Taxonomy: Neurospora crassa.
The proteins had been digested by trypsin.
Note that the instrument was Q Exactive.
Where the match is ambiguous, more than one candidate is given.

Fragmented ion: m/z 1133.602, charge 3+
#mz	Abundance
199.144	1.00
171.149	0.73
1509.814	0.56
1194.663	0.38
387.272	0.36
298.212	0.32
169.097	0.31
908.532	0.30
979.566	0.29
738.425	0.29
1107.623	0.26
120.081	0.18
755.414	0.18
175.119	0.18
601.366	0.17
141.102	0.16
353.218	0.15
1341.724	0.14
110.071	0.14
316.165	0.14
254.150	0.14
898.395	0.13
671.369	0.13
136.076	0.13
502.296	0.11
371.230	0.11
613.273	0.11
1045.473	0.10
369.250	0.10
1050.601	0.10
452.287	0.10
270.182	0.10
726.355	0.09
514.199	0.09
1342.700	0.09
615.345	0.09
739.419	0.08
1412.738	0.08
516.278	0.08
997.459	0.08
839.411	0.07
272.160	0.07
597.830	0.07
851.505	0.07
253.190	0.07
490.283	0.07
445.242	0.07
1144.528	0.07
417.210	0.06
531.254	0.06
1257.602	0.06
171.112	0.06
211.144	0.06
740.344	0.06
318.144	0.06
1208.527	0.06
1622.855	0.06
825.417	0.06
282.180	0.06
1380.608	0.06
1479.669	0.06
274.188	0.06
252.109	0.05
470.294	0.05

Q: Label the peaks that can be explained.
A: y1 +R (175.119), y2 +V (274.188), y3 +L (387.272), y4 +D (502.296), y5 +V (601.366), y6 +H (738.425), y7 +L (851.505), y8 +G (908.532), y9 +A (979.566), y9^2+ (490.283), y10 +A (1050.601), y11 +G (1107.623), y12 +S (1194.663), y12^2+ (597.830), y13 +F (1341.724), y13^2+ (671.369), y14 +A (1412.738), y15 +P (1509.814), y15^2+ (755.414), b2 +VV (199.144), b3 +V (298.212), b4 +A (369.250), b5 +T (470.294), b15^2+ (839.411), b5-H2O (452.287), b6-H2O (615.345), a2 (171.149), internal PA-CO (141.102), internal PA (169.097), internal VA (171.112), internal LP (211.144), internal HN (252.109), internal VAT-H2O (254.150), internal VVA (270.182), internal VAT (272.160), internal LPA (282.180), internal PAF (316.165), internal VVAT (371.230), internal PAFSGA (531.254), imm H (110.071), imm F (120.081), imm Y (136.076)

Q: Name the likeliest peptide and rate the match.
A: VVVATYFGDIVHNFDVLPAFSGAAGLHVDLVR
Probability: 0.99

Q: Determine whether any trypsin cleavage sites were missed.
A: None present.